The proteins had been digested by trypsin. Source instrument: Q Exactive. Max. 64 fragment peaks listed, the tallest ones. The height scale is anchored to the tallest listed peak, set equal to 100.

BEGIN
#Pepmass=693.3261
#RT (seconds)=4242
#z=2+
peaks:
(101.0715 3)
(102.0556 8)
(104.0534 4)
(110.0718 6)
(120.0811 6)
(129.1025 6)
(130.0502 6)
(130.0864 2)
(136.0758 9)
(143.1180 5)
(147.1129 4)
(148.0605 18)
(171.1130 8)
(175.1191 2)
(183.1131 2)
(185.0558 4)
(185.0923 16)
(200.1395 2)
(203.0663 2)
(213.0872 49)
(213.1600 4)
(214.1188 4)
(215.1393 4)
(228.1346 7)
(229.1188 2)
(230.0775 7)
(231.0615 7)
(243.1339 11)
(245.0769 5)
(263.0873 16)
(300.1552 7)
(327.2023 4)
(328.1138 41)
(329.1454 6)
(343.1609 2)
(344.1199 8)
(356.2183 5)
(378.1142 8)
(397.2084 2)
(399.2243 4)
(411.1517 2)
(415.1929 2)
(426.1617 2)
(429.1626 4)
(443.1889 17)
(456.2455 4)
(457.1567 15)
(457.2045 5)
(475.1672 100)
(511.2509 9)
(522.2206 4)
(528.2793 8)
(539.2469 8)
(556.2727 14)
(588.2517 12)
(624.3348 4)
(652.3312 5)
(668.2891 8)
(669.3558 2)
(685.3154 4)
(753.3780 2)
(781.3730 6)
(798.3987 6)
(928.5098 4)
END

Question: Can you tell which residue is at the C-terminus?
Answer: E, that is, glutamate.

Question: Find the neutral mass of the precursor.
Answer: 1384.638 Da [(m/z − 1.00728) × 2].

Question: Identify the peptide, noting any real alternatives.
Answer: INDNVIEIPDDE 99%

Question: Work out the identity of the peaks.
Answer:
* 148.0605 = y1
* 263.0873 = y2
* 378.1142 = y3
* 475.1672 = y4
* 588.2517 = y5
* 228.1346 = b2
* 343.1609 = b3
* 457.2045 = b4
* 556.2727 = b5
* 669.3558 = b6
* 798.3987 = b7
* 130.0502 = y1-18
* 245.0769 = y2-18
* 457.1567 = y4-18
* 539.2469 = b5-17
* 652.3312 = b6-17
* 781.3730 = b7-17
* 200.1395 = a2
* 528.2793 = a5
* 185.0923 = int(PD-28)
* 203.0663 = int(DD-28)
* 213.0872 = int(PD)
* 213.1600 = int(VI)
* 214.1188 = int(NV)
* 215.1393 = int(IE-28)
* 230.0775 = int(ND)
* 231.0615 = int(DD)
* 243.1339 = int(IE)
* 327.2023 = int(NVI)
* 328.1138 = int(PDD)
* 329.1454 = int(DNV)
* 344.1199 = int(NDN)
* 356.2183 = int(IEI)
* 443.1889 = int(NDNV)
* 456.2455 = int(NVIE)
* 102.0556 = Imm-E

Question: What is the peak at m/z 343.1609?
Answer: The annotation at m/z 343.1609 is b3, which stands for the first 3 residues (IND), charge 1+.

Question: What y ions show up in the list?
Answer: y1, y2, y3, y4 and y5.

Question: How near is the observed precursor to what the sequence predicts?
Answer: The calculated m/z is 693.3252, so the error is +1.3 ppm.